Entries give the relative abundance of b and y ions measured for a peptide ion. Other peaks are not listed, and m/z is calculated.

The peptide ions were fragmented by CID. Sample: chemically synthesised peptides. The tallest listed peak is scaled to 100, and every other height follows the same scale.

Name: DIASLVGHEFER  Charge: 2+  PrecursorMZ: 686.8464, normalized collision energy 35
mz: 229.118 | rel_int: 8 | ion: b2
mz: 300.155 | rel_int: 7 | ion: b3
mz: 304.162 | rel_int: 2 | ion: y2
mz: 387.187 | rel_int: 9 | ion: b4
mz: 397.214 | rel_int: 2 | ion: b8^2
mz: 437.214 | rel_int: 8 | ion: y7^2
mz: 451.230 | rel_int: 10 | ion: y3
mz: 493.756 | rel_int: 8 | ion: y8^2
mz: 500.271 | rel_int: 7 | ion: b5
mz: 535.269 | rel_int: 1 | ion: b10^2
mz: 537.272 | rel_int: 21 | ion: y9^2
mz: 572.791 | rel_int: 47 | ion: y10^2
mz: 580.273 | rel_int: 14 | ion: y4
mz: 599.340 | rel_int: 6 | ion: b6
mz: 629.333 | rel_int: 17 | ion: y11^2
mz: 656.361 | rel_int: 4 | ion: b7
mz: 717.331 | rel_int: 26 | ion: y5
mz: 774.353 | rel_int: 100 | ion: y6
mz: 793.420 | rel_int: 5 | ion: b8
mz: 873.421 | rel_int: 60 | ion: y7
mz: 922.463 | rel_int: 6 | ion: b9
mz: 986.505 | rel_int: 14 | ion: y8
mz: 1069.531 | rel_int: 2 | ion: b10
mz: 1073.537 | rel_int: 12 | ion: y9
mz: 1144.575 | rel_int: 8 | ion: y10
mz: 1198.574 | rel_int: 7 | ion: b11
mz: 1257.659 | rel_int: 1 | ion: y11

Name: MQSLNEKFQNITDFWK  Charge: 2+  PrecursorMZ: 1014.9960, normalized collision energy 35
mz: 333.192 | rel_int: 19 | ion: y2
mz: 347.138 | rel_int: 6 | ion: b3
mz: 460.222 | rel_int: 2 | ion: b4
mz: 480.261 | rel_int: 57 | ion: y3
mz: 526.264 | rel_int: 1 | ion: y8^2
mz: 574.265 | rel_int: 6 | ion: b5
mz: 595.287 | rel_int: 24 | ion: y4
mz: 663.846 | rel_int: 4 | ion: y10^2
mz: 667.332 | rel_int: 3 | ion: b11^2
mz: 696.335 | rel_int: 61 | ion: y5
mz: 703.308 | rel_int: 20 | ion: b6
mz: 728.367 | rel_int: 4 | ion: y11^2
mz: 775.369 | rel_int: 13 | ion: b13^2
mz: 785.388 | rel_int: 10 | ion: y12^2
mz: 809.419 | rel_int: 20 | ion: y6
mz: 831.403 | rel_int: 18 | ion: b7
mz: 841.930 | rel_int: 25 | ion: y13^2
mz: 848.904 | rel_int: 8 | ion: b14^2
mz: 885.446 | rel_int: 100 | ion: y14^2
mz: 923.462 | rel_int: 47 | ion: y7
mz: 941.943 | rel_int: 23 | ion: b15^2
mz: 949.476 | rel_int: 9 | ion: y15^2
mz: 978.471 | rel_int: 26 | ion: b8
mz: 1051.521 | rel_int: 27 | ion: y8
mz: 1106.530 | rel_int: 29 | ion: b9
mz: 1198.589 | rel_int: 99 | ion: y9
mz: 1220.573 | rel_int: 12 | ion: b10
mz: 1326.684 | rel_int: 53 | ion: y10
mz: 1333.657 | rel_int: 32 | ion: b11
mz: 1434.705 | rel_int: 10 | ion: b12
mz: 1455.727 | rel_int: 21 | ion: y11
mz: 1549.732 | rel_int: 52 | ion: b13
mz: 1569.770 | rel_int: 28 | ion: y12
mz: 1682.854 | rel_int: 5 | ion: y13
mz: 1696.800 | rel_int: 19 | ion: b14
mz: 1769.886 | rel_int: 12 | ion: y14
mz: 1882.879 | rel_int: 4 | ion: b15

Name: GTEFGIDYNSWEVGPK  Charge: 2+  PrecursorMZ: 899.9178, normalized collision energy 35
mz: 288.119 | rel_int: 2 | ion: b3
mz: 301.187 | rel_int: 12 | ion: y3
mz: 400.255 | rel_int: 11 | ion: y4
mz: 435.187 | rel_int: 4 | ion: b4
mz: 492.209 | rel_int: 6 | ion: b5
mz: 529.298 | rel_int: 15 | ion: y5
mz: 540.261 | rel_int: 1 | ion: y9^2
mz: 597.775 | rel_int: 1 | ion: y10^2
mz: 605.293 | rel_int: 16 | ion: b6
mz: 654.317 | rel_int: 3 | ion: y11^2
mz: 682.828 | rel_int: 2 | ion: y12^2
mz: 715.377 | rel_int: 15 | ion: y6
mz: 720.320 | rel_int: 15 | ion: b7
mz: 756.362 | rel_int: 53 | ion: y13^2
mz: 802.409 | rel_int: 26 | ion: y7
mz: 820.883 | rel_int: 15 | ion: y14^2
mz: 883.383 | rel_int: 24 | ion: b8
mz: 916.452 | rel_int: 40 | ion: y8
mz: 997.426 | rel_int: 10 | ion: b9
mz: 1079.516 | rel_int: 33 | ion: y9
mz: 1084.458 | rel_int: 8 | ion: b10
mz: 1194.543 | rel_int: 100 | ion: y10
mz: 1270.537 | rel_int: 7 | ion: b11
mz: 1307.627 | rel_int: 14 | ion: y11
mz: 1364.648 | rel_int: 30 | ion: y12
mz: 1399.580 | rel_int: 4 | ion: b12
mz: 1498.649 | rel_int: 21 | ion: b13
mz: 1511.717 | rel_int: 2 | ion: y13
mz: 1555.670 | rel_int: 3 | ion: b14
mz: 1652.723 | rel_int: 1 | ion: b15

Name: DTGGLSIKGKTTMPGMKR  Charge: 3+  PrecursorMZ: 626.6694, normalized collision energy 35
mz: 175.119 | rel_int: 1 | ion: y1
mz: 217.082 | rel_int: 3 | ion: b2
mz: 246.142 | rel_int: 1 | ion: y4^2
mz: 274.103 | rel_int: 1 | ion: b3
mz: 294.668 | rel_int: 8 | ion: y5^2
mz: 303.214 | rel_int: 1 | ion: y2
mz: 331.125 | rel_int: 5 | ion: b4
mz: 360.188 | rel_int: 2 | ion: y6^2
mz: 410.712 | rel_int: 3 | ion: y7^2
mz: 415.224 | rel_int: 1 | ion: b9^2
mz: 434.254 | rel_int: 2 | ion: y3
mz: 444.209 | rel_int: 5 | ion: b5
mz: 461.236 | rel_int: 5 | ion: y8^2
mz: 479.272 | rel_int: 2 | ion: b10^2
mz: 491.276 | rel_int: 6 | ion: y4
mz: 525.283 | rel_int: 3 | ion: y9^2
mz: 529.796 | rel_int: 10 | ion: b11^2
mz: 531.241 | rel_int: 6 | ion: b6
mz: 553.794 | rel_int: 4 | ion: y10^2
mz: 580.320 | rel_int: 4 | ion: b12^2
mz: 588.329 | rel_int: 100 | ion: y5
mz: 617.842 | rel_int: 23 | ion: y11^2
mz: 644.325 | rel_int: 2 | ion: b7
mz: 645.840 | rel_int: 6 | ion: b13^2
mz: 674.384 | rel_int: 11 | ion: y12^2
mz: 694.366 | rel_int: 3 | ion: b14^2
mz: 717.900 | rel_int: 30 | ion: y13^2
mz: 719.369 | rel_int: 17 | ion: y6
mz: 722.877 | rel_int: 2 | ion: b15^2
mz: 772.420 | rel_int: 3 | ion: b8
mz: 774.442 | rel_int: 10 | ion: y14^2
mz: 788.397 | rel_int: 6 | ion: b16^2
mz: 802.952 | rel_int: 10 | ion: y15^2
mz: 820.417 | rel_int: 9 | ion: y7
mz: 829.441 | rel_int: 4 | ion: b9
mz: 831.463 | rel_int: 46 | ion: y16^2
mz: 852.445 | rel_int: 12 | ion: b17^2
mz: 921.464 | rel_int: 6 | ion: y8
mz: 957.536 | rel_int: 7 | ion: b10
mz: 1049.559 | rel_int: 1 | ion: y9
mz: 1058.584 | rel_int: 1 | ion: b11
mz: 1106.581 | rel_int: 2 | ion: y10
mz: 1159.632 | rel_int: 1 | ion: b12
mz: 1234.676 | rel_int: 1 | ion: y11
mz: 1290.672 | rel_int: 2 | ion: b13

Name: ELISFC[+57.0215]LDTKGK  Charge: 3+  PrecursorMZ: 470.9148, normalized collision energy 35
mz: 147.113 | rel_int: 1 | ion: y1
mz: 166.618 | rel_int: 1 | ion: y3^2
mz: 204.134 | rel_int: 1 | ion: y2
mz: 217.142 | rel_int: 1 | ion: y4^2
mz: 243.134 | rel_int: 1 | ion: b2
mz: 274.656 | rel_int: 3 | ion: y5^2
mz: 331.198 | rel_int: 3 | ion: y6^2
mz: 332.229 | rel_int: 1 | ion: y3
mz: 356.218 | rel_int: 1 | ion: b3
mz: 411.213 | rel_int: 41 | ion: y7^2
mz: 443.250 | rel_int: 1 | ion: b4
mz: 484.747 | rel_int: 37 | ion: y8^2
mz: 528.263 | rel_int: 100 | ion: y9^2
mz: 548.304 | rel_int: 1 | ion: y5
mz: 584.805 | rel_int: 15 | ion: y10^2
mz: 590.318 | rel_int: 1 | ion: b5
mz: 632.816 | rel_int: 1 | ion: b11^2
mz: 641.347 | rel_int: 1 | ion: y11^2
mz: 661.388 | rel_int: 1 | ion: y6
mz: 821.419 | rel_int: 1 | ion: y7
mz: 863.433 | rel_int: 1 | ion: b7

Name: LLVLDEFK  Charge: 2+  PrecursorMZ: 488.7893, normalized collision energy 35
mz: 147.113 | rel_int: 1 | ion: y1
mz: 227.175 | rel_int: 31 | ion: b2
mz: 294.181 | rel_int: 3 | ion: y2
mz: 326.171 | rel_int: 12 | ion: y5^2
mz: 326.244 | rel_int: 12 | ion: b3
mz: 375.705 | rel_int: 3 | ion: y6^2
mz: 423.224 | rel_int: 4 | ion: y3
mz: 432.247 | rel_int: 1 | ion: y7^2
mz: 439.328 | rel_int: 4 | ion: b4
mz: 538.251 | rel_int: 17 | ion: y4
mz: 554.355 | rel_int: 3 | ion: b5
mz: 651.335 | rel_int: 32 | ion: y5
mz: 683.397 | rel_int: 2 | ion: b6
mz: 750.403 | rel_int: 100 | ion: y6
mz: 830.466 | rel_int: 1 | ion: b7
mz: 863.487 | rel_int: 6 | ion: y7

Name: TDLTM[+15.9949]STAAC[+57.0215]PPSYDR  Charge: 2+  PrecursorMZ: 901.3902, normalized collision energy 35
mz: 290.146 | rel_int: 1 | ion: y2
mz: 330.166 | rel_int: 1 | ion: b3
mz: 431.214 | rel_int: 1 | ion: b4
mz: 453.209 | rel_int: 2 | ion: y3
mz: 483.211 | rel_int: 1 | ion: y8^2
mz: 540.241 | rel_int: 1 | ion: y4
mz: 569.253 | rel_int: 1 | ion: y10^2
mz: 578.249 | rel_int: 1 | ion: b5
mz: 637.294 | rel_int: 8 | ion: y5
mz: 665.281 | rel_int: 1 | ion: b6
mz: 686.287 | rel_int: 1 | ion: y12^2
mz: 734.347 | rel_int: 100 | ion: y6
mz: 736.811 | rel_int: 4 | ion: y13^2
mz: 766.329 | rel_int: 2 | ion: b7
mz: 793.353 | rel_int: 5 | ion: y14^2
mz: 837.366 | rel_int: 6 | ion: b8
mz: 850.866 | rel_int: 1 | ion: y15^2
mz: 894.377 | rel_int: 11 | ion: y7
mz: 908.403 | rel_int: 2 | ion: b9
mz: 965.415 | rel_int: 18 | ion: y8
mz: 1036.452 | rel_int: 11 | ion: y9
mz: 1068.434 | rel_int: 37 | ion: b10
mz: 1137.499 | rel_int: 5 | ion: y10
mz: 1165.486 | rel_int: 1 | ion: b11
mz: 1224.531 | rel_int: 6 | ion: y11
mz: 1262.539 | rel_int: 1 | ion: b12
mz: 1349.571 | rel_int: 2 | ion: b13
mz: 1371.567 | rel_int: 2 | ion: y12
mz: 1472.615 | rel_int: 1 | ion: y13
mz: 1512.635 | rel_int: 1 | ion: b14
mz: 1627.661 | rel_int: 1 | ion: b15

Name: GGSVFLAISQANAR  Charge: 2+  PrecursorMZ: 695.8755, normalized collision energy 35
mz: 202.082 | rel_int: 1 | ion: b3
mz: 246.156 | rel_int: 15 | ion: y2
mz: 301.151 | rel_int: 3 | ion: b4
mz: 360.199 | rel_int: 29 | ion: y3
mz: 380.209 | rel_int: 1 | ion: y7^2
mz: 431.236 | rel_int: 44 | ion: y4
mz: 448.219 | rel_int: 4 | ion: b5
mz: 472.270 | rel_int: 1 | ion: y9^2
mz: 545.804 | rel_int: 7 | ion: y10^2
mz: 559.295 | rel_int: 48 | ion: y5
mz: 561.303 | rel_int: 21 | ion: b6
mz: 595.338 | rel_int: 3 | ion: y11^2
mz: 632.340 | rel_int: 30 | ion: b7
mz: 638.854 | rel_int: 4 | ion: y12^2
mz: 646.327 | rel_int: 100 | ion: y6
mz: 667.365 | rel_int: 15 | ion: y13^2
mz: 745.424 | rel_int: 53 | ion: b8
mz: 759.411 | rel_int: 47 | ion: y7
mz: 830.448 | rel_int: 47 | ion: y8
mz: 832.456 | rel_int: 37 | ion: b9
mz: 943.532 | rel_int: 21 | ion: y9
mz: 960.515 | rel_int: 29 | ion: b10
mz: 1031.552 | rel_int: 29 | ion: b11
mz: 1090.600 | rel_int: 13 | ion: y10
mz: 1145.595 | rel_int: 18 | ion: b12
mz: 1189.669 | rel_int: 1 | ion: y11
mz: 1216.632 | rel_int: 11 | ion: b13

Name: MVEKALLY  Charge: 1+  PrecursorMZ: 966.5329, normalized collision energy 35
mz: 295.165 | rel_int: 1 | ion: y2
mz: 360.159 | rel_int: 2 | ion: b3
mz: 408.249 | rel_int: 1 | ion: y3
mz: 479.286 | rel_int: 1 | ion: y4
mz: 488.254 | rel_int: 4 | ion: b4
mz: 559.291 | rel_int: 10 | ion: b5
mz: 607.381 | rel_int: 4 | ion: y5
mz: 672.375 | rel_int: 32 | ion: b6
mz: 736.424 | rel_int: 4 | ion: y6
mz: 785.459 | rel_int: 100 | ion: b7
mz: 835.492 | rel_int: 1 | ion: y7

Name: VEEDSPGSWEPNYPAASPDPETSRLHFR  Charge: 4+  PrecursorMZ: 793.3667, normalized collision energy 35
mz: 229.118 | rel_int: 1 | ion: b2
mz: 230.127 | rel_int: 1 | ion: y3^2
mz: 306.175 | rel_int: 1 | ion: y7^3
mz: 322.187 | rel_int: 1 | ion: y2
mz: 349.189 | rel_int: 1 | ion: y8^3
mz: 358.161 | rel_int: 2 | ion: b3
mz: 381.540 | rel_int: 2 | ion: y9^3
mz: 408.235 | rel_int: 1 | ion: y6^2
mz: 419.883 | rel_int: 1 | ion: y10^3
mz: 452.234 | rel_int: 1 | ion: y11^3
mz: 459.246 | rel_int: 3 | ion: y3
mz: 473.188 | rel_int: 2 | ion: b4
mz: 481.244 | rel_int: 1 | ion: y12^3
mz: 504.923 | rel_int: 2 | ion: y13^3
mz: 523.281 | rel_int: 2 | ion: y8^2
mz: 528.602 | rel_int: 1 | ion: y14^3
mz: 560.220 | rel_int: 8 | ion: b5
mz: 560.953 | rel_int: 67 | ion: y15^3
mz: 571.807 | rel_int: 17 | ion: y9^2
mz: 615.308 | rel_int: 13 | ion: y16^3
mz: 629.320 | rel_int: 4 | ion: y10^2
mz: 653.322 | rel_int: 2 | ion: y17^3
mz: 657.273 | rel_int: 2 | ion: b6
mz: 677.847 | rel_int: 16 | ion: y11^2
mz: 685.673 | rel_int: 75 | ion: y18^3
mz: 714.294 | rel_int: 3 | ion: b7
mz: 721.363 | rel_int: 16 | ion: y12^2
mz: 728.431 | rel_int: 26 | ion: y5
mz: 728.687 | rel_int: 26 | ion: y19^3
mz: 756.881 | rel_int: 10 | ion: y13^2
mz: 801.326 | rel_int: 1 | ion: b8
mz: 815.464 | rel_int: 2 | ion: y6
mz: 819.724 | rel_int: 4 | ion: y21^3
mz: 840.926 | rel_int: 100 | ion: y15^2
mz: 916.511 | rel_int: 2 | ion: y7
mz: 922.458 | rel_int: 7 | ion: y16^2
mz: 938.435 | rel_int: 3 | ion: y25^3
mz: 950.427 | rel_int: 1 | ion: b26^3
mz: 979.479 | rel_int: 2 | ion: y17^2
mz: 981.450 | rel_int: 11 | ion: y26^3
mz: 987.405 | rel_int: 15 | ion: b9
mz: 999.449 | rel_int: 2 | ion: b27^3
mz: 1024.464 | rel_int: 4 | ion: y27^3
mz: 1028.006 | rel_int: 12 | ion: y18^2
mz: 1045.554 | rel_int: 1 | ion: y8
mz: 1092.527 | rel_int: 2 | ion: y19^2
mz: 1116.448 | rel_int: 16 | ion: b10
mz: 1142.607 | rel_int: 2 | ion: y9
mz: 1185.567 | rel_int: 1 | ion: y20^2
mz: 1213.501 | rel_int: 1 | ion: b11
mz: 1229.083 | rel_int: 1 | ion: y21^2
mz: 1257.594 | rel_int: 1 | ion: y22^2
mz: 1257.633 | rel_int: 1 | ion: y10
mz: 1327.544 | rel_int: 5 | ion: b12
mz: 1349.636 | rel_int: 1 | ion: y24^2
mz: 1354.686 | rel_int: 1 | ion: y11
mz: 1356.607 | rel_int: 1 | ion: b25^2
mz: 1441.718 | rel_int: 1 | ion: y12
mz: 1471.671 | rel_int: 1 | ion: y26^2
mz: 1490.607 | rel_int: 8 | ion: b13
mz: 1583.792 | rel_int: 1 | ion: y14

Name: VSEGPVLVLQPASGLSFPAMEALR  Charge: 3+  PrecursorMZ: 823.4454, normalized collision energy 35
mz: 288.203 | rel_int: 2 | ion: y2
mz: 310.165 | rel_int: 3 | ion: y5^2
mz: 316.150 | rel_int: 1 | ion: b3
mz: 345.684 | rel_int: 1 | ion: y6^2
mz: 359.240 | rel_int: 2 | ion: y3
mz: 373.172 | rel_int: 1 | ion: b4
mz: 394.210 | rel_int: 7 | ion: y7^2
mz: 467.744 | rel_int: 3 | ion: y8^2
mz: 470.225 | rel_int: 3 | ion: b5
mz: 488.283 | rel_int: 5 | ion: y4
mz: 511.260 | rel_int: 3 | ion: y9^2
mz: 569.293 | rel_int: 4 | ion: b6
mz: 596.313 | rel_int: 2 | ion: y11^2
mz: 619.323 | rel_int: 4 | ion: y5
mz: 639.829 | rel_int: 7 | ion: y12^2
mz: 675.348 | rel_int: 4 | ion: y13^2
mz: 682.377 | rel_int: 19 | ion: b7
mz: 690.360 | rel_int: 5 | ion: y6
mz: 723.874 | rel_int: 56 | ion: y14^2
mz: 781.445 | rel_int: 24 | ion: b8
mz: 787.413 | rel_int: 100 | ion: y7
mz: 787.903 | rel_int: 100 | ion: y15^2
mz: 844.445 | rel_int: 26 | ion: y16^2
mz: 894.529 | rel_int: 57 | ion: b9
mz: 934.482 | rel_int: 31 | ion: y8
mz: 950.522 | rel_int: 9 | ion: y18^2
mz: 1021.514 | rel_int: 36 | ion: y9
mz: 1022.588 | rel_int: 45 | ion: b10
mz: 1048.582 | rel_int: 2 | ion: y20^2
mz: 1077.093 | rel_int: 3 | ion: y21^2
mz: 1119.641 | rel_int: 2 | ion: b11
mz: 1134.598 | rel_int: 5 | ion: y10
mz: 1141.614 | rel_int: 1 | ion: y22^2
mz: 1190.678 | rel_int: 5 | ion: b12
mz: 1191.619 | rel_int: 5 | ion: y11
mz: 1277.710 | rel_int: 2 | ion: b13
mz: 1278.651 | rel_int: 2 | ion: y12
mz: 1334.731 | rel_int: 7 | ion: b14
mz: 1349.688 | rel_int: 1 | ion: y13
mz: 1446.741 | rel_int: 1 | ion: y14
mz: 1447.816 | rel_int: 3 | ion: b15
mz: 1534.848 | rel_int: 1 | ion: b16
mz: 1681.916 | rel_int: 1 | ion: b17
mz: 1981.046 | rel_int: 1 | ion: b20